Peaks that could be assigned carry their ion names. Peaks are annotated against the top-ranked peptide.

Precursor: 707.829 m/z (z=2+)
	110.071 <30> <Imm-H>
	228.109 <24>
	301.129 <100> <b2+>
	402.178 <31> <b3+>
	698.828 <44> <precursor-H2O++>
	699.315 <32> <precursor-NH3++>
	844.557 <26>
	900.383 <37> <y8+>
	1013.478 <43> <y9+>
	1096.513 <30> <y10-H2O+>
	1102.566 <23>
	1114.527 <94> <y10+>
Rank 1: YHTINGHNCEVK
Match probability: 0.90
Molecular formula: C60H91N19O19S | Intensity explained: 86% | Cleavages seen: 3 of 11 | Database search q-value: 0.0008 | Stretches of unproven order: Y1-H2, N5-K12

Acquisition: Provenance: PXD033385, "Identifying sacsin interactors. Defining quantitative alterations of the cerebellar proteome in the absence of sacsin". The study's record names Homo sapiens and Mus musculus. Experimental condition: strain: C57BL/6; material: cerebellum; genotype: wild type; extract: whole tissue lysate (8 M urea); method: Orbitrap Exploris 480. For digestion, trypsin was used. How were the ions fragmented? By HCD.